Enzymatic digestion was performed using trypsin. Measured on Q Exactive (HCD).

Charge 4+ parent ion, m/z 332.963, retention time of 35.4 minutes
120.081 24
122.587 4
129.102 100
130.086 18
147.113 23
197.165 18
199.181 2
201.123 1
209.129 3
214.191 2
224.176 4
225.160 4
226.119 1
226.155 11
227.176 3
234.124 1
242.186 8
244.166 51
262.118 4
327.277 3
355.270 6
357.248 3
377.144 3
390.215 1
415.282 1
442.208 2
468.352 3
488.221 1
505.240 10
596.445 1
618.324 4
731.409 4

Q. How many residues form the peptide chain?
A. 11 residues in total.

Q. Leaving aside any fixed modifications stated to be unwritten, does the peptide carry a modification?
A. Nope.

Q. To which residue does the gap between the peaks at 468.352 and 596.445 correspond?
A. Observed difference: 128.093. Matching residue: lysine (K). Residue mass: 128.095.

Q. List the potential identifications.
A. KIIIKNFDIPK - almost certain

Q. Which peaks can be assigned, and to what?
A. 120.08 (Imm-F), 122.59 (y2++), 129.10 (y1-H2O), 130.09 (y1-NH3), 147.11 (y1), 199.18 (internal-II-CO), 214.19 (a2), 224.18 (b2-H2O), 225.16 (b2-NH3), 226.16 (y2-H2O), 227.18 (internal-II), 234.12 (internal-NF-CO), 242.19 (b2), 244.17 (y2), 262.12 (internal-NF), 327.28 (a3), 355.27 (b3), 357.25 (y3), 377.14 (internal-NFD), 390.22 (internal-KNF), 468.35 (b4), 505.24 (internal-KNFD), 596.45 (b5)

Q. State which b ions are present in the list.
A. b2, b3, b4 and b5.

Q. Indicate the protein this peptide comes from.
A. Prolactin-inducible protein (PIP, P12273), residues 34 to 44.

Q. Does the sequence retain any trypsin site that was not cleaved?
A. No cut occurred after K1 and K5, so the count is 2.

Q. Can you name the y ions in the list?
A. y1, y2 and y3.